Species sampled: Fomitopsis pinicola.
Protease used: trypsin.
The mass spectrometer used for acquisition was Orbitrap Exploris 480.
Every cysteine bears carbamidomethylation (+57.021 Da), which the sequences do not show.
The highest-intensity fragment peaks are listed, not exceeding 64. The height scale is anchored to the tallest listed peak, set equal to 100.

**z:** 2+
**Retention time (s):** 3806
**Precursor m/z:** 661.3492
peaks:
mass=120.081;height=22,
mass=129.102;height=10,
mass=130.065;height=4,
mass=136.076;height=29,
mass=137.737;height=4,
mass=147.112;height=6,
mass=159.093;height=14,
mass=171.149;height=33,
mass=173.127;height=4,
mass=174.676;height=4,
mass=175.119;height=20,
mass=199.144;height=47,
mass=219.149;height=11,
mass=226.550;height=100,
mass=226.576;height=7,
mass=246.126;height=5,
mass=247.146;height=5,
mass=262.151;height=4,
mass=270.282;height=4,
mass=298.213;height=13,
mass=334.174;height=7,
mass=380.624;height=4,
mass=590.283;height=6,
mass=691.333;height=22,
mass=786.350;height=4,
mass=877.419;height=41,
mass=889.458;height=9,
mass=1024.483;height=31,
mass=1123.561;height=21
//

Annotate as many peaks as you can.
mz,ion
175.119,y1
590.283,y5
691.333,y6
877.419,y7
1024.483,y8
1123.561,y9
199.144,b2
298.213,b3
171.149,a2
219.149,internal-VF-CO
247.146,internal-VF
120.081,imm(F)
159.093,imm(W)

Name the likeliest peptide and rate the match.
VVVFWTANTER, probability 0.99

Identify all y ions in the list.
y1, y5, y6, y7, y8 and y9.

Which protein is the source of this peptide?
Inositol-3-phosphate synthase (DAEQUDRAFT_723081, A0A165SRD0, Daedalea quercina), residues 255 to 265 (shared; other genes: 1).